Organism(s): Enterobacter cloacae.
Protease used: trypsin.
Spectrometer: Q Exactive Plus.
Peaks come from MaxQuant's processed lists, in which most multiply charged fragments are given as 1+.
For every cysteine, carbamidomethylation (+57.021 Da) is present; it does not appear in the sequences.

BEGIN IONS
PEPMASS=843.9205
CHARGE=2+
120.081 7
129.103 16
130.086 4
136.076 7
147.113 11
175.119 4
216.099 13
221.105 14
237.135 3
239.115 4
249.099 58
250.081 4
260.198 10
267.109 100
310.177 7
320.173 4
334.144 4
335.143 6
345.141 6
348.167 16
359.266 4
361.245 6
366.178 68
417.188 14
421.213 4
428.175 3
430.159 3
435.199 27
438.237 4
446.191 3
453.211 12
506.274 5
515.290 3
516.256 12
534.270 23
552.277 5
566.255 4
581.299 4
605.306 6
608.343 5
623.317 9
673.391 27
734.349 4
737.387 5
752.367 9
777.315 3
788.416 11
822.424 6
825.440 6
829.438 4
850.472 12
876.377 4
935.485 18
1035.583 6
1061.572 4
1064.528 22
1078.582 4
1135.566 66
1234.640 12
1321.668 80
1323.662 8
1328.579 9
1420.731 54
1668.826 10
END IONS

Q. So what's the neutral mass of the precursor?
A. 1685.826 Da, i.e. (m/z − 1.00728) × 2.

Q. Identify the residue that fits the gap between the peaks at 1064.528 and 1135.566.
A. Measured gap 71.038 versus residue mass 71.037: a match to alanine (A).

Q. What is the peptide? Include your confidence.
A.
* EHVSVAEFDGQEVLK [0.99]

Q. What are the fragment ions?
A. 120.08 immonium F, 129.10 y1-H2O, 130.09 y1-NH3, 147.11 y1, 237.14 internal HV, 239.12 a2, 249.10 b2-H2O, 260.20 y2, 267.11 b2, 348.17 b3-H2O, 359.27 y3, 366.18 b3, 430.16 internal DGQE, 435.20 b4-H2O, 453.21 b4, 534.27 b5-H2O, 552.28 b5, 605.31 b6-H2O, 623.32 b6, 673.39 y6, 734.35 b7-H2O, 788.42 y7, 935.49 y8, 1064.53 y9, 1135.57 y10, 1234.64 y11, 1321.67 y12, 1328.58 b12, 1420.73 y13

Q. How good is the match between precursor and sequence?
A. The calculated m/z equals 843.9203; accordingly, the error equals +0.2 ppm.